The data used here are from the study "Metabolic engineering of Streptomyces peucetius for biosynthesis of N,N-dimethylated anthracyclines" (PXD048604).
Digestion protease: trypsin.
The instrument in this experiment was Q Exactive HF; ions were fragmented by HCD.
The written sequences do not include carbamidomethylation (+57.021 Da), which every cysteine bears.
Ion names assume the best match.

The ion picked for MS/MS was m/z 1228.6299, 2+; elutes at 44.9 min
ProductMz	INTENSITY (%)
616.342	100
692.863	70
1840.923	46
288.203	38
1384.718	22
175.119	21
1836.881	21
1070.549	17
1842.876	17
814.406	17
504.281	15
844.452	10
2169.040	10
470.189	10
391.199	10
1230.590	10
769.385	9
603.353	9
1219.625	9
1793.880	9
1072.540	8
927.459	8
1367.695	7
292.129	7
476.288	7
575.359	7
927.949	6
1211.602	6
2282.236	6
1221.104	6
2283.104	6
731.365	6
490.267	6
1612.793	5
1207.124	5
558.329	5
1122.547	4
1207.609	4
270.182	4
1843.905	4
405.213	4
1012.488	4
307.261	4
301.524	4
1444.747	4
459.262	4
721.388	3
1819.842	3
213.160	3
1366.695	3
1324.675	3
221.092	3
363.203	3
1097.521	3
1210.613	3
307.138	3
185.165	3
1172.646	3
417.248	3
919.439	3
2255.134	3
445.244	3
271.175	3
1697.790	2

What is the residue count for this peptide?
It has 23 residues.

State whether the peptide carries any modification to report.
None.

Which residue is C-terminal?
It is arginine (R).

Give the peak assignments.
175.119 = y1+ +R, 288.203 = y2+ +L, 417.248 = y3+ +E, 616.342 = y5+ +AQ, 731.365 = y6+ +D, 844.452 = y7+ +L, 1070.549 = y9+ +PE, 1384.718 = y12+ +GTR, 692.863 = y12++, 814.406 = y15++ +AGD, 927.459 = y17++ +PE, 1122.547 = y21++, 213.160 = b2+ +LV, 270.182 = b3+ +G, 504.281 = b5+ +YA, 603.353 = b6+ +V, 1072.540 = b11+, 1230.590 = b13+ +GT, 1612.793 = b16+ +RPE, 1840.923 = b18+ +LD, 2169.040 = b21+ +AQE, 271.175 = y2-NH3+, 1366.695 = y12-H2O+, 1367.695 = y12-NH3+, 1836.881 = y17-NH3+, 185.165 = a2+, 476.288 = a5+, 575.359 = a6+, 1219.625 = precursor-H2O++, 221.092 = int. GY, 292.129 = int. GYA, 391.199 = int. VGYA, 470.189 = int. PEAGD

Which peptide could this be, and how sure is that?
LVGYAVPEAGDGTRPELDAQELR
Probability correct: 99%